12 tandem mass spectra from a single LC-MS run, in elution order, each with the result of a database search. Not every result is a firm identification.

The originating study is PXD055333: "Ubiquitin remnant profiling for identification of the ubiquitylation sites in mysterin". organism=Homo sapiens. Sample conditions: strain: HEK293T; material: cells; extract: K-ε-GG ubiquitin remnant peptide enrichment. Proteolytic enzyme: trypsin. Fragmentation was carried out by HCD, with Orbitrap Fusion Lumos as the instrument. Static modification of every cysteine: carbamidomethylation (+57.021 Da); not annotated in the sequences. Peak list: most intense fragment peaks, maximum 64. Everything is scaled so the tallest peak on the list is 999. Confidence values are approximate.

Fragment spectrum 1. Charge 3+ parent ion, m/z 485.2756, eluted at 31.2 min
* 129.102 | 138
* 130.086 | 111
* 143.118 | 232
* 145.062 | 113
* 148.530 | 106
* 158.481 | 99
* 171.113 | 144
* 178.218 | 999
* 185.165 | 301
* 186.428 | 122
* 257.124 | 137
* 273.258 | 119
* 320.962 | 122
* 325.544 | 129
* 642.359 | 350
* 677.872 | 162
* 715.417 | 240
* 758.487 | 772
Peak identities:
129.102 → y1-H2O
130.086 → y1-NH3
143.118 → a2
171.113 → b2
257.124 → internal-AGGA
642.359 → y13^2
677.872 → y14^2
715.417 → y6
Proposed peptides:
#1 VAGGAAPSKPASAK(+114.04)K	55%

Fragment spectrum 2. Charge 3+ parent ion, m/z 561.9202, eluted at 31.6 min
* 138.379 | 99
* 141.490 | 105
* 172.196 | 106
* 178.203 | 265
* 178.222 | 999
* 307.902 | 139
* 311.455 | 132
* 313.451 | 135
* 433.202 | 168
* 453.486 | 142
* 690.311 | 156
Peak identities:
433.202 → y3
690.311 → y5
Proposed peptides:
#1 K(+114.04)SKEEYDQEEER	40%
#2 KSK(+114.04)EEYDQEEER	20%

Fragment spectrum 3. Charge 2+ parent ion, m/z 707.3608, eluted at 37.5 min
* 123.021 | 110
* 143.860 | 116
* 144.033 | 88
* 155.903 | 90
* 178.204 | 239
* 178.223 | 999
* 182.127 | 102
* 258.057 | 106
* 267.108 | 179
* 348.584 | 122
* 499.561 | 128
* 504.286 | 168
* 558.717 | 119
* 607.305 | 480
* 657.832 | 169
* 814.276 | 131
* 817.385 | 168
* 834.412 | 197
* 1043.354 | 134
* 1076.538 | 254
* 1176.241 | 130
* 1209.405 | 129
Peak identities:
504.286 → y3
607.305 → y9^2
657.832 → y10^2
817.385 → y6-NH3
834.412 → y6
1076.538 → y8
Proposed peptides:
#1 VTHELQAMK(+114.04)DK	60%
#2 VTHELQAMKDK(+114.04)	35%
Protein match: 26S proteasome regulatory subunit 6A (PSMC3, P17980) | Species: Homo sapiens

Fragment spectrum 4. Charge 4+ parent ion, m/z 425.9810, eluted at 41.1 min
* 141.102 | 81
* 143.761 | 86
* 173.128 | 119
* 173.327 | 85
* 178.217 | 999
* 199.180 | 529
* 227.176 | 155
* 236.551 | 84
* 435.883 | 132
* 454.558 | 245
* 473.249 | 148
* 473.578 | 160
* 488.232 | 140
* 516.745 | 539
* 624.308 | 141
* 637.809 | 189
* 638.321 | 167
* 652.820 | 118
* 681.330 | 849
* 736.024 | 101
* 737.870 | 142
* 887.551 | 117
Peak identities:
199.180 → a2
227.176 → b2
454.558 → y10^3
488.232 → y7^2
516.745 → y8^2
637.809 → y9^2
681.330 → y10^2
737.870 → y11^2
Proposed peptides:
#1 LLLSK(+114.04)GHSCYRPR	90%
Formula: C73H121N25O20S | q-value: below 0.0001 | Protein match: Small ribosomal subunit protein eS6 (RPS6, P62753) | Species: Homo sapiens

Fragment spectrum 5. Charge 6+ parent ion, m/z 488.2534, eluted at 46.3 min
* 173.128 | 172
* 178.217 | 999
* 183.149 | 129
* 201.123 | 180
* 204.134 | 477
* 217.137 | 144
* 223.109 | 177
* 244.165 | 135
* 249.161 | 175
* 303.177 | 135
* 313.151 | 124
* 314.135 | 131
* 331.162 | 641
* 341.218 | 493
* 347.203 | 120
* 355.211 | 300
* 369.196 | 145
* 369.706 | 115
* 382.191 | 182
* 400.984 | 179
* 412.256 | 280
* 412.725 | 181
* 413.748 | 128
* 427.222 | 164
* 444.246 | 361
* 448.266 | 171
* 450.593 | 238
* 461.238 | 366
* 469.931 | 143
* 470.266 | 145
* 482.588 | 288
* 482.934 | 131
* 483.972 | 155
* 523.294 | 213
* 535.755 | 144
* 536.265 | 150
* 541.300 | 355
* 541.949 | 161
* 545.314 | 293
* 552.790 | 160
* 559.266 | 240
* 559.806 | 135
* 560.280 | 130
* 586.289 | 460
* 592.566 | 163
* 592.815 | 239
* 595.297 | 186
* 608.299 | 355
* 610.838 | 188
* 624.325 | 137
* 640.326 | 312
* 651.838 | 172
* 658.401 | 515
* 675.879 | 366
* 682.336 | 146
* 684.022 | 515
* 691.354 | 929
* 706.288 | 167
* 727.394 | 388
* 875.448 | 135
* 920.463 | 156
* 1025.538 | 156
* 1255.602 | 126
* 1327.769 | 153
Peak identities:
204.134 → y2
313.151 → b3-H2O
314.135 → b3-NH3
331.162 → b3
427.222 → b4-NH3
444.246 → b4
461.238 → y12^3
535.755 → y9^2
541.949 → y13^3
559.266 → b5
586.289 → y10^2
682.336 → y12-H2O^2
684.022 → y17^3
691.354 → y12^2
706.288 → y6
875.448 → b8
920.463 → y15^2
1025.538 → y17^2
Proposed peptides:
#1 KSDLDTSKPLSEK(+114.04)PITHKVEEEDGK	90%
Formula: C124H206N34O47 | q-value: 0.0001 | Protein match: Solute carrier family 12 member 2 (SLC12A2, P55011) | Species: Homo sapiens

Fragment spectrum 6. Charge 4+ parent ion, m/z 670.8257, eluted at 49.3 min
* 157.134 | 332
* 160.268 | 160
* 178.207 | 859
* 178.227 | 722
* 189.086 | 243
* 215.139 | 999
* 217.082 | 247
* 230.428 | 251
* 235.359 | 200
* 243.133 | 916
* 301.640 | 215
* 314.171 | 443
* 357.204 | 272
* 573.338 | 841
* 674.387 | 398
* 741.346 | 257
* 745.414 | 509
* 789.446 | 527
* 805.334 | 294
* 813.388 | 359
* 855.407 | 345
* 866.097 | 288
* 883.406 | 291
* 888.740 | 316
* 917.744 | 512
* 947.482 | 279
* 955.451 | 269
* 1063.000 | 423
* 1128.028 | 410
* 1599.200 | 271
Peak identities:
215.139 → a2
243.133 → b2
314.171 → b3
573.338 → y4
674.387 → y5
745.414 → y6
813.388 → y23^3
1063.000 → y20^2
Proposed peptides:
#1 LEAIEDDSVKETDSSSASAATPSK(+114.04)K	80%
#2 LEAIEDDSVKETDSSSASAATPSKK(+114.04)	10%
Protein match: Ubiquitin carboxyl-terminal hydrolase 14 (USP14, P54578) | Species: Homo sapiens

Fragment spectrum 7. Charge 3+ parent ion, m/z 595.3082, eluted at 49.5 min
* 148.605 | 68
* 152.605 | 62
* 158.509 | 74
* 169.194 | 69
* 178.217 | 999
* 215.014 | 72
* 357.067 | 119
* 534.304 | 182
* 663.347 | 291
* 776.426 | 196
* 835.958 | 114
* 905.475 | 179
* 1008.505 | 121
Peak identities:
534.304 → y4
663.347 → y5
776.426 → y6
905.475 → y7
Proposed peptides:
#1 GNTK(+114.04)HNIEIEYVPR	90%
Formula: C77H122N24O25 | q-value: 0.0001 | Protein match: Leucine-rich repeat and immunoglobulin-like domain-containing nogo receptor-interacting protein 1 (LINGO1, Q96FE5) | Species: Homo sapiens

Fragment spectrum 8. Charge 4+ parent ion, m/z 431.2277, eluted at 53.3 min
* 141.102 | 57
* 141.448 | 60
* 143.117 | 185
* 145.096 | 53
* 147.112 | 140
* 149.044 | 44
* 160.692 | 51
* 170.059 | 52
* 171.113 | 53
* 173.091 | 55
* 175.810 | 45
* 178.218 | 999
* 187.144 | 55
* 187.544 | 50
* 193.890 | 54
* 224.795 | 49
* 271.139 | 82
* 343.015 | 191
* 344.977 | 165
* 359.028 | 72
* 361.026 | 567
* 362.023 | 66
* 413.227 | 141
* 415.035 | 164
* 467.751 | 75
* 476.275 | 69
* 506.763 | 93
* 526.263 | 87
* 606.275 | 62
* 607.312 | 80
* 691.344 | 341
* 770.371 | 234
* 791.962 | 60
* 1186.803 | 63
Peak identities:
147.112 → y1
467.751 → b8-H2O^2
476.275 → y4
506.763 → y7^2
526.263 → b5
607.312 → y5
770.371 → y6
Proposed peptides:
#1 NKPGEIAK(+114.04)YMETVK	90%
Formula: C75H124N20O24S | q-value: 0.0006 | Protein match: Serine/threonine-protein kinase VRK1 (VRK1, Q99986) | Species: Homo sapiens

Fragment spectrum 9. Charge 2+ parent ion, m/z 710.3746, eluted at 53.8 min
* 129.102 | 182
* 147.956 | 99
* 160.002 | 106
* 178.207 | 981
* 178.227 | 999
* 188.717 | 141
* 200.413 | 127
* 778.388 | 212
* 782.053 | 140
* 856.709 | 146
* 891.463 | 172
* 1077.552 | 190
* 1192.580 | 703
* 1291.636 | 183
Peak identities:
778.388 → y5
1077.552 → y7
1192.580 → y8
1291.636 → y9
Proposed peptides:
#1 KVDWLTEK(+114.04)MR	99%
Formula: C62H102N18O18S | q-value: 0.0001 | Protein match: Eukaryotic initiation factor 4A-III (EIF4A3, P38919) | Species: Homo sapiens

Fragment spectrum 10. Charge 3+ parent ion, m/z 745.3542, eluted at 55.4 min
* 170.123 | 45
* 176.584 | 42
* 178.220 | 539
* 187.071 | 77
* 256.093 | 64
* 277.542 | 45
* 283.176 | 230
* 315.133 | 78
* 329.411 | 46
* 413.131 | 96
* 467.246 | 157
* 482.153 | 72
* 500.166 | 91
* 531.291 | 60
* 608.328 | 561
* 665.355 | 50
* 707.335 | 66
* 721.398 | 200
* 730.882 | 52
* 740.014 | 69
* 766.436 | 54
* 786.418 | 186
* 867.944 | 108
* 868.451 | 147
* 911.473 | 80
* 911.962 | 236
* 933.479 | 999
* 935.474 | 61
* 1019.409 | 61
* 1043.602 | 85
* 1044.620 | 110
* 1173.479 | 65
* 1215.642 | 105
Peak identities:
187.071 → internal-GE
256.093 → a3
283.176 → internal-PGK
413.131 → b4
467.246 → y8^2
482.153 → b5-H2O
500.166 → b5
531.291 → y9^2
608.328 → y11^2
665.355 → y12^2
721.398 → y6
786.418 → y13^2
867.944 → y14^2
868.451 → y14^2 isotope
911.473 → y15^2
933.479 → y8
1019.409 → b8
1173.479 → b10
1215.642 → y11
Proposed peptides:
#1 (-17.03)-QDGESYK(+114.04)NPGKPDGVNYIR	90%
Formula: C96H144N28O34 | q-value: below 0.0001 | Protein match: Junctional adhesion molecule C (JAM3, Q9BX67) | Species: Homo sapiens

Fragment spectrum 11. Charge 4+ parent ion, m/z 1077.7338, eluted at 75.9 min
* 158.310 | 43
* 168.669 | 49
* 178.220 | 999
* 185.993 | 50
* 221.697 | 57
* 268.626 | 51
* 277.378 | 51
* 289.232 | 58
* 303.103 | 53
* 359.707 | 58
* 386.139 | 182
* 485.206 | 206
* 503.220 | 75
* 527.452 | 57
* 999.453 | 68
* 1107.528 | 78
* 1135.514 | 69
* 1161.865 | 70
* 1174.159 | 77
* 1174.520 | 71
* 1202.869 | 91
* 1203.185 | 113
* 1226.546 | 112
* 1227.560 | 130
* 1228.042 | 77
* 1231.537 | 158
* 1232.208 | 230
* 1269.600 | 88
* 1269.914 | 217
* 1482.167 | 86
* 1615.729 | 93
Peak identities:
303.103 → b2
386.139 → b3-H2O
485.206 → b4-H2O
503.220 → b4
999.453 → y16^2
1107.528 → y8
1231.537 → y32^3
Proposed peptides:
#1 (+42.01)-METVISSDSSPAVENEHPQETPESNNSVYTSFMK(+114.04)SHR	60%

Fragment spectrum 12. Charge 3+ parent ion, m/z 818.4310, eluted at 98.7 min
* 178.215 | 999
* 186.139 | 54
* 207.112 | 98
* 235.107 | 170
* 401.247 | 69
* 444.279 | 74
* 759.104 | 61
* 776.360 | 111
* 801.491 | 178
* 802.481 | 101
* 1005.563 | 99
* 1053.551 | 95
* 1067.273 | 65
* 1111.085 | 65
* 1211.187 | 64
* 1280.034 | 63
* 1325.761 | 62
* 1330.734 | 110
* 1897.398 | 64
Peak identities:
207.112 → a2
235.107 → b2
401.247 → y7^2
444.279 → y4
776.360 → internal-PEK(+114.04)SGY
801.491 → y7
1005.563 → y9
1053.551 → y18^2
1330.734 → y12
Proposed peptides:
#1 SFLPEK(+114.04)SGYPDIGFPLFPLSK	90%
Formula: C118H173N25O32 | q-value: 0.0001 | Protein match: (E3-independent) E2 ubiquitin-conjugating enzyme (UBE2O, Q9C0C9) | Species: Homo sapiens